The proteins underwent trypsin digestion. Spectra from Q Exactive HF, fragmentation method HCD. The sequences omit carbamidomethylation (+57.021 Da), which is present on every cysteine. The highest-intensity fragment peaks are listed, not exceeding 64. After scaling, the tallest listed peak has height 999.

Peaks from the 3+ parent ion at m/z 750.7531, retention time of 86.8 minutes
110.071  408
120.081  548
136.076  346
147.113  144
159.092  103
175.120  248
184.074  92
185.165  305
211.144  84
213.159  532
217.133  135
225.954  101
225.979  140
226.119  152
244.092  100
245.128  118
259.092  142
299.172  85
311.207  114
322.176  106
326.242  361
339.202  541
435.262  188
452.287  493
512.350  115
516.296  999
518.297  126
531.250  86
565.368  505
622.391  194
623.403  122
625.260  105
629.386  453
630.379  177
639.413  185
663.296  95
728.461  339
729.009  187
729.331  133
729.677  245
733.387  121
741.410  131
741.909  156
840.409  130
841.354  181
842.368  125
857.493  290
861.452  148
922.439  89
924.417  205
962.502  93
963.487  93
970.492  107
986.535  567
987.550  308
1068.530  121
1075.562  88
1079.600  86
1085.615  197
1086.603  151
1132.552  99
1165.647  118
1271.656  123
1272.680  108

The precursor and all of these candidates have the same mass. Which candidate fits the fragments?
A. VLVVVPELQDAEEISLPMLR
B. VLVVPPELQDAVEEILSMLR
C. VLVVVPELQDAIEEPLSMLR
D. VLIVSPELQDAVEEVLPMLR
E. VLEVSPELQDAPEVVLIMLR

VLIVSPELQDAVEEVLPMLR, listed as D. b and y ions matched in the spectrum: 4 for A, 2 for B, 2 for C, 12 for D and 2 for E.

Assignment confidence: 99%
Identified fragments: 175.120 (y1+), 516.296 (y4+), 629.386 (y5+), 728.461 (y6+), 857.493 (y7+), 986.535 (y8+), 1085.615 (y9+), 1271.656 (y11+), 213.159 (b2+), 326.242 (b3+), 512.350 (b5+), 1165.647 (b11+), 861.452 (y15-NH3++), 185.165 (a2+)